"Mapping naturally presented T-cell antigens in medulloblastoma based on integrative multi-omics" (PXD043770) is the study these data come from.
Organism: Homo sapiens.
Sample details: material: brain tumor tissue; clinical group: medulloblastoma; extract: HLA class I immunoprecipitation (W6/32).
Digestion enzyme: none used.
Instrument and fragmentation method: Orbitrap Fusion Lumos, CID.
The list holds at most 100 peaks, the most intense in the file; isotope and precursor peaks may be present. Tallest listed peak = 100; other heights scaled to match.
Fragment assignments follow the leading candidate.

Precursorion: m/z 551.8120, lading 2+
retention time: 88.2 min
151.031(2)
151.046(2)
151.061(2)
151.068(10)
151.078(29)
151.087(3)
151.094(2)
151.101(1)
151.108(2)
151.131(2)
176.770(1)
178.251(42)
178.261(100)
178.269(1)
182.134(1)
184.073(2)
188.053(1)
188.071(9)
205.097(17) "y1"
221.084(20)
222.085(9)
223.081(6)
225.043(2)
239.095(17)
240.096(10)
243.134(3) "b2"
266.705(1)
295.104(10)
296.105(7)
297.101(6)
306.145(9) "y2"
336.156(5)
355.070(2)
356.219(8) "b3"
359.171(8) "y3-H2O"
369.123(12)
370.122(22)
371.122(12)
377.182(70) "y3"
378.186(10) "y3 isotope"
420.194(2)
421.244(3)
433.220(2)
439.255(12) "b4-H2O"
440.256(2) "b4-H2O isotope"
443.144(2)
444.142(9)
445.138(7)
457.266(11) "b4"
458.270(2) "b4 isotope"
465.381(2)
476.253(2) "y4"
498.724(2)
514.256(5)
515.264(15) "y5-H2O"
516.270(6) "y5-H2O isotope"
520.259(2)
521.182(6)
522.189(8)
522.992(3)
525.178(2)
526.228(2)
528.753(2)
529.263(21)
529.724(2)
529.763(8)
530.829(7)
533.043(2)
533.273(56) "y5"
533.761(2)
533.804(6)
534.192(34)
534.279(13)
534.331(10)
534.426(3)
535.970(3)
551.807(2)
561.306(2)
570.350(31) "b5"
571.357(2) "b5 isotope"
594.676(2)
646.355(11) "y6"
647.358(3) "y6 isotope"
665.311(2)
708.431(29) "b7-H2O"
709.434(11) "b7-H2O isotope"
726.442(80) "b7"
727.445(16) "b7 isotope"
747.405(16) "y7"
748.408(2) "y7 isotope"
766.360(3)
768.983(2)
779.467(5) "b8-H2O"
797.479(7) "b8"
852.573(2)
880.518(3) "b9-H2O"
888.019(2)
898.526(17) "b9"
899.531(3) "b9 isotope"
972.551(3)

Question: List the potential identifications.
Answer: ELITIGVATW
Confidence in the match: 0.99

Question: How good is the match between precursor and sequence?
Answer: With a calculated m/z of 551.8108, the error comes to +2.2 ppm.